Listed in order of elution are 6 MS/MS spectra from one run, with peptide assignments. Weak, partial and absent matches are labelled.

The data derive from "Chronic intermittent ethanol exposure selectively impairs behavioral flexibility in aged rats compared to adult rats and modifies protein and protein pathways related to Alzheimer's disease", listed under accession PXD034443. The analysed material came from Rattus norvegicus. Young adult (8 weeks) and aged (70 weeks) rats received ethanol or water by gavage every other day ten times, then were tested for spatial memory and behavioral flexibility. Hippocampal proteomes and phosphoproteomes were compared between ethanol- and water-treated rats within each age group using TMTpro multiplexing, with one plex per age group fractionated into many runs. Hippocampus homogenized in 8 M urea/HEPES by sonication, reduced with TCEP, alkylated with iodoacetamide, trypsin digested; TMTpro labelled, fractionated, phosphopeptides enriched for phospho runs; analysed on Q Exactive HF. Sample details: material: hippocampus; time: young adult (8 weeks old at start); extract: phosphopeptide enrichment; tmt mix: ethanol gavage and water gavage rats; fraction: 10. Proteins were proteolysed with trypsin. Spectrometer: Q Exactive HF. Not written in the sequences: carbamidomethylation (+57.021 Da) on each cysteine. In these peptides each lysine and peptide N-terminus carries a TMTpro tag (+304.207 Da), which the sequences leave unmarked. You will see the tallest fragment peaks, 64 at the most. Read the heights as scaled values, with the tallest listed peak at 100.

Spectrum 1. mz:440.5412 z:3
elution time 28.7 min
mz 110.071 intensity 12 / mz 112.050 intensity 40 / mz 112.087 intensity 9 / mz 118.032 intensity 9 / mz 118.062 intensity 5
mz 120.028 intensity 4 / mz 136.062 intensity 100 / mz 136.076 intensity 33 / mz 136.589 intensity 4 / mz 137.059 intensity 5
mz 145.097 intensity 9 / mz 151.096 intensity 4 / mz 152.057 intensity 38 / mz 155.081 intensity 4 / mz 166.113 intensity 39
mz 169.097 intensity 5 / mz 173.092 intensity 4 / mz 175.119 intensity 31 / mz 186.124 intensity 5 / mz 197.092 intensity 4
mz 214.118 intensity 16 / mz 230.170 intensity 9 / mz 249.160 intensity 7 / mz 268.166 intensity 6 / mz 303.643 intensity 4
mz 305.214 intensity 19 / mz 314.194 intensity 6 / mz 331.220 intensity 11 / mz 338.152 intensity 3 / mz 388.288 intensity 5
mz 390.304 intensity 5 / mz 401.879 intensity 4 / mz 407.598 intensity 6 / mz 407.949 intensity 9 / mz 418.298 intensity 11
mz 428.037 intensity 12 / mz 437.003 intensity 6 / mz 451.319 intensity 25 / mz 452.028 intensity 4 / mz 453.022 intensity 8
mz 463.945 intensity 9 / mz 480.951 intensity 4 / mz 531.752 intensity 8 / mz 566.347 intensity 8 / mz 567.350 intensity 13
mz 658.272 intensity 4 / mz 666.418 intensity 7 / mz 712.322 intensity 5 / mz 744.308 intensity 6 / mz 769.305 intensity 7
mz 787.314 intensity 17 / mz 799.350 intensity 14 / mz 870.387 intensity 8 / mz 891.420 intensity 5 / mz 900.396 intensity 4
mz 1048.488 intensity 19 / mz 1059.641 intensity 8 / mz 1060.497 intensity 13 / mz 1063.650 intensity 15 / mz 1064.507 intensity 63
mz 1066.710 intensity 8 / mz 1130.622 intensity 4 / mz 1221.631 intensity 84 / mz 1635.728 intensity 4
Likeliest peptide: LES(+79.97)CDRR [0.90]
Mods: phosphorylation on S3 | Precursor error: -0.6 ppm | Backbone bonds with an ion: 4 of 6 | Taxon: Rattus norvegicus
Fragment matches: 175.12: y1, 331.22: y2, 166.11: y2^2, 303.64: y4^2, 418.30: b1, 314.19: y2-NH3, 338.15: y5-H3PO4^2, 891.42: b5-H3PO4, 390.30: a1, 112.09: imm(R-NH3), 305.21: whole tag

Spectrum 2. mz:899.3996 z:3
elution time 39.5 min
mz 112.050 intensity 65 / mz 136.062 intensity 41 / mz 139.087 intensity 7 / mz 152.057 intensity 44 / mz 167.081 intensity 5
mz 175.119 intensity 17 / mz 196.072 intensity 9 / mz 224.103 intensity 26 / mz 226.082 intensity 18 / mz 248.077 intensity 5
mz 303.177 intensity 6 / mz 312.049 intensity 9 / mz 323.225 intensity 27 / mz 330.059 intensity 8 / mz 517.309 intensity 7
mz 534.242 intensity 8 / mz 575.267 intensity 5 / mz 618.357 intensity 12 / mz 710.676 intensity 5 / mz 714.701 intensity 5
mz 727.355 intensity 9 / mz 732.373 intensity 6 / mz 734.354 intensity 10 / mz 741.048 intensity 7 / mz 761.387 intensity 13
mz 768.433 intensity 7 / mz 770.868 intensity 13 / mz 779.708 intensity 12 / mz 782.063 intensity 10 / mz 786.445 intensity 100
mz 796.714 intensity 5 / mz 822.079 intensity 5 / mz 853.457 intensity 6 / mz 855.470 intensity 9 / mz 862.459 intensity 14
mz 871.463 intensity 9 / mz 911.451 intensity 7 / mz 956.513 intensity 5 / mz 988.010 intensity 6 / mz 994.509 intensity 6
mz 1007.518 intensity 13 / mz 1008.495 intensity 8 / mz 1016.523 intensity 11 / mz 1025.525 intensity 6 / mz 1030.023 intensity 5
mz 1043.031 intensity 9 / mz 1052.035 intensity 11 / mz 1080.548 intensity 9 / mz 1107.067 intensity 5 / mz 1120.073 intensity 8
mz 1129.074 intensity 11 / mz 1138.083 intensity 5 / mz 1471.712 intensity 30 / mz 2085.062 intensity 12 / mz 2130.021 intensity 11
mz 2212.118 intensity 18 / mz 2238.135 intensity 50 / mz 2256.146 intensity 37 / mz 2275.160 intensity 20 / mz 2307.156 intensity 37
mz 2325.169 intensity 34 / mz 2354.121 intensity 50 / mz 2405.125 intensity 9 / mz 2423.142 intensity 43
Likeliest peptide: SSS(+79.97)PGAGGGHSTSTSTS(+79.97)PATTLQR [0.55]; or SS(+79.97)SPGAGGGHSTSTSTS(+79.97)PATTLQR [0.20]; or another sequence or form [0.25]
Fragment matches for the first candidate: 175.12: y1, 303.18: y2, 517.31: y4, 618.36: y5, 786.45: y7, 768.43: y7-H2O, 855.47: y8-H3PO4, 956.51: y9-H3PO4

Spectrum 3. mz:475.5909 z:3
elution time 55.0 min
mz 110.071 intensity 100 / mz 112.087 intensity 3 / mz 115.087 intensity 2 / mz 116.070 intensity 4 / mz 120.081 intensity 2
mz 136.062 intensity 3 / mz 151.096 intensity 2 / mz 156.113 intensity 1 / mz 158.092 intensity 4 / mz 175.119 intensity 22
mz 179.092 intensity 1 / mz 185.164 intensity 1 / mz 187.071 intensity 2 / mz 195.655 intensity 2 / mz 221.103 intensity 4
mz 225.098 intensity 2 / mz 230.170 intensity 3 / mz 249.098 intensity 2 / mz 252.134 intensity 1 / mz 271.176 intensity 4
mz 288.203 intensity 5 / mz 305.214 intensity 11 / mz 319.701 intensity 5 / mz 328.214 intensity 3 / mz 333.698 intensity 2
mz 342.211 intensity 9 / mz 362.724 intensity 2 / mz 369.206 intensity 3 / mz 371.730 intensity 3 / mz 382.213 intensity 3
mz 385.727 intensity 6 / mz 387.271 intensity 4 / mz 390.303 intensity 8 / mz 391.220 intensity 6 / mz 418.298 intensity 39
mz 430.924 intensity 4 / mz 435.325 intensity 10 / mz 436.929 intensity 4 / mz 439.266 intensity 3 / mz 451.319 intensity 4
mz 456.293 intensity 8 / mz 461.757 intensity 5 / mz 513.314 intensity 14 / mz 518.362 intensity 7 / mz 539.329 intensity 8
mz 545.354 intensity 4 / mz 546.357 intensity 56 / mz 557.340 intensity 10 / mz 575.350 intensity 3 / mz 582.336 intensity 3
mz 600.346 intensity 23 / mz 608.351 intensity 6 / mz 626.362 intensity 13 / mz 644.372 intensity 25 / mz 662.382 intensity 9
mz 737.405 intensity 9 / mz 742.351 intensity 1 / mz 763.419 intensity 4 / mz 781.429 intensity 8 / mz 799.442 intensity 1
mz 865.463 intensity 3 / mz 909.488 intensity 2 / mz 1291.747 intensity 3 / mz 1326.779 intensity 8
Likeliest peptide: LQHSTS(+79.97)VLR [0.90]; or LQHST(+79.97)SVLR [0.05]
Mods: phosphorylation on S6 | Precursor error: -0.0 ppm | Backbone bonds with an ion: 7 of 8 | Taxon: Rattus norvegicus
Fragment matches for the first candidate: 175.12: y1, 288.20: y2, 387.27: y3, 742.35: y6, 418.30: b1, 546.36: b2, 342.21: b3^2, 385.73: b4^2, 158.09: y1-NH3, 271.18: y2-NH3, 456.29: y4-H3PO4, 557.34: y5-H3PO4, 644.37: y6-H3PO4, 781.43: y7-H3PO4, 391.22: y7-H3PO4^2, 909.49: y8-H3PO4, 333.70: b3-NH3^2, 390.30: a1, 518.36: a2, 225.10: internal HS, 110.07: imm(H), 112.09: imm(R-NH3), 305.21: whole tag

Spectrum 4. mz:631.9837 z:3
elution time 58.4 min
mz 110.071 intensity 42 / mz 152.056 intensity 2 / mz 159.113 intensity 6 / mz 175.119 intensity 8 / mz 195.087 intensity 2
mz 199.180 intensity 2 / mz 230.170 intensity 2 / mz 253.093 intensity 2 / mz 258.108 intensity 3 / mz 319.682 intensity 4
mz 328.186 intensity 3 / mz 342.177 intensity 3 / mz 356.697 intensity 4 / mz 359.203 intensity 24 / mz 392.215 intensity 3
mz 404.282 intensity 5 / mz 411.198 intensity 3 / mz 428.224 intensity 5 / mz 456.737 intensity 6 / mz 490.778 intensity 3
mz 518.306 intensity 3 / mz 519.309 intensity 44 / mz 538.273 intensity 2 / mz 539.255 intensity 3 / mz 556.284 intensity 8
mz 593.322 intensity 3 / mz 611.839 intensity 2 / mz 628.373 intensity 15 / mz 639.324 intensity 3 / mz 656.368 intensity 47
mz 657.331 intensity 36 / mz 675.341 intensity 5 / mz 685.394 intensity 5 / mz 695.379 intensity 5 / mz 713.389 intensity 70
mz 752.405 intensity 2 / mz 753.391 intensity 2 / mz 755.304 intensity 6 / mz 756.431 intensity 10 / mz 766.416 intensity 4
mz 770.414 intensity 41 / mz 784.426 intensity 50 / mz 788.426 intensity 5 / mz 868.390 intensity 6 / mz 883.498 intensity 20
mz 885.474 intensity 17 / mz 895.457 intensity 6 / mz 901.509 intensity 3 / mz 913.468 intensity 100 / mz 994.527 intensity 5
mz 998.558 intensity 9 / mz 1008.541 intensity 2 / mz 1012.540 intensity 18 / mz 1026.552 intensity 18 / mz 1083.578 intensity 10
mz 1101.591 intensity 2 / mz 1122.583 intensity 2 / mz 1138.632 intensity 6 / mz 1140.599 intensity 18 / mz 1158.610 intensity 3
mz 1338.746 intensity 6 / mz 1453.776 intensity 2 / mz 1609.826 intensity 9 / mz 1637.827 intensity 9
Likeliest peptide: VDHGAEIITQS(+79.97)PSR [0.95]
Mods: phosphorylation on S11 | Precursor error: -1.3 ppm | Backbone bonds with an ion: 10 of 13 | Taxon: Rattus norvegicus
Fragment matches: 175.12: y1, 359.20: y3, 755.30: y6, 868.39: y7, 404.28: b1, 519.31: b2, 656.37: b3, 713.39: b4, 784.43: b5, 913.47: b6, 1026.55: b7, 342.18: y3-NH3, 428.22: y4-H3PO4, 556.28: y5-H3PO4, 657.33: y6-H3PO4, 770.41: y7-H3PO4, 883.50: y8-H3PO4, 1012.54: y9-H3PO4, 1083.58: y10-H3PO4, 1140.60: y11-H3PO4, 319.68: b3-H2O^2, 695.38: b4-H2O, 766.42: b5-H2O, 895.46: b6-H2O, 1008.54: b7-H2O, 611.84: b9-H2O^2, 628.37: a3, 685.39: a4, 756.43: a5, 885.47: a6, 998.56: a7, 195.09: internal HG, 253.09: internal DH, 258.11: internal GAE, 110.07: imm(H)

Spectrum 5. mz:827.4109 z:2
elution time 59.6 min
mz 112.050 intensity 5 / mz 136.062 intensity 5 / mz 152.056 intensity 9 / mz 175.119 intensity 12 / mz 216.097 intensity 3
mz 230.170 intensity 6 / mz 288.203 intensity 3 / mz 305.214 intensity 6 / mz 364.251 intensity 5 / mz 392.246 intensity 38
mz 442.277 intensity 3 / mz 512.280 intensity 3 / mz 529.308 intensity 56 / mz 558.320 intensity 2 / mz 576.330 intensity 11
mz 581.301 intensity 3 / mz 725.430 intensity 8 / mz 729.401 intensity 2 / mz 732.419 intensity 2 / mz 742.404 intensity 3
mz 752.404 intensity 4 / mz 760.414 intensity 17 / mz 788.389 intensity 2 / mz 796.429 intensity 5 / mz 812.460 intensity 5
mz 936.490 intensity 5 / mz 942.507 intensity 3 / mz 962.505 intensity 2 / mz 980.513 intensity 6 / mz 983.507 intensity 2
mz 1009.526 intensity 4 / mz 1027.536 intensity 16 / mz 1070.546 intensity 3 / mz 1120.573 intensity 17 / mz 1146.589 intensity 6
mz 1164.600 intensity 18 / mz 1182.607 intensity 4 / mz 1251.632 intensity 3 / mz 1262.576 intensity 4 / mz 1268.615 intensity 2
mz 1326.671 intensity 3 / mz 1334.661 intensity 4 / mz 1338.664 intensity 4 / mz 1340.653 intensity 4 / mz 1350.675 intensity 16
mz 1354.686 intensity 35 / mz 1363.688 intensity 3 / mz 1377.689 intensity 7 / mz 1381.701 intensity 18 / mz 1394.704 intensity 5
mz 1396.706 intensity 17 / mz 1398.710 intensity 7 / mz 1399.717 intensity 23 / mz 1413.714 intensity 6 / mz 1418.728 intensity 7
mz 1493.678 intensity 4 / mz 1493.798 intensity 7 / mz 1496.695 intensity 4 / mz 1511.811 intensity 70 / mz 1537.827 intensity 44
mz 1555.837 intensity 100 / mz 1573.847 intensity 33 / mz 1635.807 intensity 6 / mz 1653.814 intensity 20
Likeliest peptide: SPSPSPTS(+79.97)PGSLR [0.90]; or SPSPSPT(+79.97)SPGSLR [0.05]
Mods: phosphorylation on S8 | Precursor error: -1.4 ppm | Backbone bonds with an ion: 6 of 12 | Taxon: Rattus norvegicus
Fragment matches for the first candidate: 175.12: y1, 288.20: y2, 529.31: y5, 1262.58: y12, 392.25: b1, 576.33: b3, 760.41: b5, 512.28: y5-NH3, 796.43: y8-H3PO4, 980.51: y10-H3PO4, 1164.60: y12-H3PO4, 558.32: b3-H2O, 742.40: b5-H2O, 1027.54: b8-H3PO4, 364.25: a1, 732.42: a5, 1653.81: parent, 305.21: whole tag

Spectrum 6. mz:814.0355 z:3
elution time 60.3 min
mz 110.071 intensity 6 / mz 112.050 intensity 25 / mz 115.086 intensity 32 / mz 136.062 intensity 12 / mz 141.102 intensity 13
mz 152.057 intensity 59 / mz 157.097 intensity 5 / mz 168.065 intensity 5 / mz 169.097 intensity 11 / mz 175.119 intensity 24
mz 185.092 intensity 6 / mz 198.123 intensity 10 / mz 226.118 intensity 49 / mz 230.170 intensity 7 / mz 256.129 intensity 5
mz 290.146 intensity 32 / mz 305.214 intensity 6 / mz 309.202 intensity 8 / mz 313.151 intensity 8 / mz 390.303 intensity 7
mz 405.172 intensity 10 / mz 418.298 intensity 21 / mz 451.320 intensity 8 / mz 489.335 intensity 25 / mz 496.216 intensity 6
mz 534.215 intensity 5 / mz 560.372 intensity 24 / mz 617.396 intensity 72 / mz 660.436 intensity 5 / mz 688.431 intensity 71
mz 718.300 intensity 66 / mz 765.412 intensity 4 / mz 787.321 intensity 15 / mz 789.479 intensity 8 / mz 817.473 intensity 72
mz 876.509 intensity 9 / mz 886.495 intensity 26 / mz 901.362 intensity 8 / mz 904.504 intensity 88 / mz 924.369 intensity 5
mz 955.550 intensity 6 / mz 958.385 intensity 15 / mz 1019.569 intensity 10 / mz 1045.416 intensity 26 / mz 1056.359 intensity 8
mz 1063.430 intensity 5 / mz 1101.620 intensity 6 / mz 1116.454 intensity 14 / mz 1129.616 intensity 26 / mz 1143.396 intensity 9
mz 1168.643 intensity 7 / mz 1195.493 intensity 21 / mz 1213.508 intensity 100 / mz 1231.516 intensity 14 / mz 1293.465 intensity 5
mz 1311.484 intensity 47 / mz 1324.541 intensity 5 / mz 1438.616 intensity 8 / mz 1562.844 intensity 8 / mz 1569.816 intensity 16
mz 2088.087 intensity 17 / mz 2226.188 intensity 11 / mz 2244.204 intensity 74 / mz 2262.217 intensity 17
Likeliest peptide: LAAGAESPQPASGNS(+79.97)PSEDDR [0.99]
Mods: phosphorylation on S15 | Precursor error: -1.2 ppm | Backbone bonds with an ion: 15 of 20 | Taxon: Rattus norvegicus
Fragment matches: 175.12: y1, 290.15: y2, 405.17: y3, 534.22: y4, 718.30: y6, 1056.36: y9, 1143.40: y10, 1311.48: y12, 418.30: b1, 489.34: b2, 560.37: b3, 617.40: b4, 688.43: b5, 817.47: b6, 904.50: b7, 1129.62: b9, 787.32: y7-H3PO4, 901.36: y8-H3PO4, 958.39: y9-H3PO4, 1045.42: y10-H3PO4, 1116.45: y11-H3PO4, 1213.51: y12-H3PO4, 1293.47: y12-H2O, 1438.62: y14-H3PO4, 886.50: b7-H2O, 390.30: a1, 660.44: a5, 789.48: a6, 876.51: a7, 1101.62: a9, 141.10: internal PA-CO, 157.10: internal SP-CO, 169.10: internal PA, 185.09: internal SP, 198.12: internal PQ-CO, 226.12: internal PQ, 256.13: internal PAS, 313.15: internal SPQ, 305.21: whole tag